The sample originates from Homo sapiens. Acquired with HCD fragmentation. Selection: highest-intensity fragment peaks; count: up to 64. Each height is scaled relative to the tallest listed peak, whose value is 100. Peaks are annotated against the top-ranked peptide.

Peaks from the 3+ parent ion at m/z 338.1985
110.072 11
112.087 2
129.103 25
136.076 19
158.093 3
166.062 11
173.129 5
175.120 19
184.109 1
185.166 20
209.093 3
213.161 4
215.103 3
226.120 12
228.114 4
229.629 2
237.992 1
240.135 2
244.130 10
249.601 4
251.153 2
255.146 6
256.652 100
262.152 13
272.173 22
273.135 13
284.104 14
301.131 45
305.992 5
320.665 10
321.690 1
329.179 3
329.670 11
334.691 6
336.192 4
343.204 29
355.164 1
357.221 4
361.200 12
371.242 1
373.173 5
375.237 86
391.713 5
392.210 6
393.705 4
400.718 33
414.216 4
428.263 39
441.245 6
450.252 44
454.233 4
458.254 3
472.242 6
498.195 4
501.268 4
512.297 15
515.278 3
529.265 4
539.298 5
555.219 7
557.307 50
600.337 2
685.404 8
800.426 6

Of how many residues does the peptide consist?
Length: 9 residues.

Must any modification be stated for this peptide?
No, there is none to report.

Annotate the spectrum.
175.120 = y1 | 272.173 = y2 | 371.242 = y3 | 428.263 = y4 | 557.307 = y5 | 685.404 = y6 | 343.204 = y6(2+) | 800.426 = y7 | 400.718 = y7(2+) | 450.252 = y8(2+) | 213.161 = b2 | 158.093 = y1-17 | 255.146 = y2-17 | 539.298 = y5-18 | 334.691 = y6-17(2+) | 391.713 = y7-18(2+) | 392.210 = y7-17(2+) | 441.245 = y8-18(2+) | 185.166 = a2 | 355.164 = internal DKE-18 | 373.173 = internal DKE | 472.242 = internal VDKE | 112.087 = immonium R-17

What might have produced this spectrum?
IVDKEGVPR
Confidence: very high
Other contenders: -

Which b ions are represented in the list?
b2.

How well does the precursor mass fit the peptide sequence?
The calculated value is m/z 338.1977, and the resulting error is +2.3 ppm.